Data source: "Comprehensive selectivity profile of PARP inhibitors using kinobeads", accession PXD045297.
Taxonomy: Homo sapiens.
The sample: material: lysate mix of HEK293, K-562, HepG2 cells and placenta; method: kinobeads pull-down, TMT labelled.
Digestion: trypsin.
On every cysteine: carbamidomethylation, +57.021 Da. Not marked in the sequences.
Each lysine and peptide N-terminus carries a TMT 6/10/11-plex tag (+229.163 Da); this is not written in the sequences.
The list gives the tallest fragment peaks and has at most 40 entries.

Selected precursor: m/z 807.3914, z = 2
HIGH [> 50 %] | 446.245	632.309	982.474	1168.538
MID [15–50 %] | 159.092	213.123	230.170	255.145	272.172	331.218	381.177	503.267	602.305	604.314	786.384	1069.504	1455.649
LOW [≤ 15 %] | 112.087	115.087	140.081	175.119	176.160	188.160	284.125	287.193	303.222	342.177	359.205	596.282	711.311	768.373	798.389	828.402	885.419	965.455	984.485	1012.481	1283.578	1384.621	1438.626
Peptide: TDGEPGPQ(deam)GWSPR (secure)
PTMs: deamidation on Q8
Chemical formula: C67[13C]4H105N18[15N]O24
Error: -0.1 ppm
Matched intensity: 85%
Cleavages seen: 11 of 12
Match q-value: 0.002
Protein's organism: Homo sapiens
Order not shown by the fragments: P7-Q8
Peaks accounted for: y9+ at 982.474, b4+ at 632.309, b2+ at 446.245, y11+ at 1168.538, y5+ at 602.305, a4+ at 604.314, tag ion at 230.170, y2-NH3+ at 255.145, y2+ at 272.172, immonium W at 159.092, b6+ at 786.384, b3+ at 503.267, b1+ at 331.218, b9+ at 1069.504, int EPGP at 381.177, y1+ at 175.119, b8+ at 1012.481, y3+ at 359.205, y3-NH3+ at 342.177, y12+ at 1283.578, a1+ at 303.222, y9-NH3+ at 965.455, y7+ at 828.402, y8+ at 885.419, precursor-H2O++ at 798.389, a8+ at 984.485, int GEP at 284.125, b6-H2O+ at 768.373, immonium R-NH3 at 112.087